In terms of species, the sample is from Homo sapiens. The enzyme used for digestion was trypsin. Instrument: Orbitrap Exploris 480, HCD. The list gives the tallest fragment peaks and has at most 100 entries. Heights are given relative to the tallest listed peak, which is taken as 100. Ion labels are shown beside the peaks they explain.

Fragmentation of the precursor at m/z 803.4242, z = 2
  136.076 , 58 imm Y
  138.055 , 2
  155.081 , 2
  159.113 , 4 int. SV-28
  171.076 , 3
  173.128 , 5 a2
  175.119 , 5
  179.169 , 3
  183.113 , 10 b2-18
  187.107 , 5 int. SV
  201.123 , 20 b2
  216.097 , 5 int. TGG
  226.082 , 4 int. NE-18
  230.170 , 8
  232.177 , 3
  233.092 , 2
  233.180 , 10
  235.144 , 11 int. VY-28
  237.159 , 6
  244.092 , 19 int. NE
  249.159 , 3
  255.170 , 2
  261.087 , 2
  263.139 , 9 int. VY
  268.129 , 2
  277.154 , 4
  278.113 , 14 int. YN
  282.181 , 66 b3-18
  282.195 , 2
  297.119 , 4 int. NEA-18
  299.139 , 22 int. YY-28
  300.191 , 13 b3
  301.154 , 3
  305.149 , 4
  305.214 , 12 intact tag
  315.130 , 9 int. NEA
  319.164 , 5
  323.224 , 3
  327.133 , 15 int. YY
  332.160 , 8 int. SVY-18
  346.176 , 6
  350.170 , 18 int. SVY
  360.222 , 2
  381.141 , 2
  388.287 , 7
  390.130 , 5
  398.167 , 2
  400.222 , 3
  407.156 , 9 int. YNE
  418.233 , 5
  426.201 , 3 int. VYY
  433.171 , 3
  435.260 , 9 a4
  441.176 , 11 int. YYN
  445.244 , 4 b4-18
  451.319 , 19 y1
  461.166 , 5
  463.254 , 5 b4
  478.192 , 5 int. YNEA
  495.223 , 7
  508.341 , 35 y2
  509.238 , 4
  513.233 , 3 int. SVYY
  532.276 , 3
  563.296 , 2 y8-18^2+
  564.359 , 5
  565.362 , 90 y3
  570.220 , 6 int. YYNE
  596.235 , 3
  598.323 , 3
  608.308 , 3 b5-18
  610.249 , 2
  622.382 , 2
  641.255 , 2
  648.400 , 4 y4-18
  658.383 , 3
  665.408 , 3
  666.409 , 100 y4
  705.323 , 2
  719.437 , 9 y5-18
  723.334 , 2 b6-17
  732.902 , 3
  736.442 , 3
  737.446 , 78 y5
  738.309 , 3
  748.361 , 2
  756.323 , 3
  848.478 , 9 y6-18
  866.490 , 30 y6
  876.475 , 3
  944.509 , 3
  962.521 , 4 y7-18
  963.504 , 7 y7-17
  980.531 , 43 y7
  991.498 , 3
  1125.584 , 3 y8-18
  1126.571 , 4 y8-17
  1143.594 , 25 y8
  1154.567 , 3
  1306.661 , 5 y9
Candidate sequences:
1) ISVYYNEATGGK(+304.21) [99%]
Modified residues: a TMTpro tag on K12 | Theoretical neutral mass: 1604.8371 Da | Mass error: -2.0 ppm | Matched intensity: 83% | Bonds covered: 10 of 11 | Species: Homo sapiens | Measured neutral mass: 1604.834 Da | Residues whose order the peaks leave open: I1-S2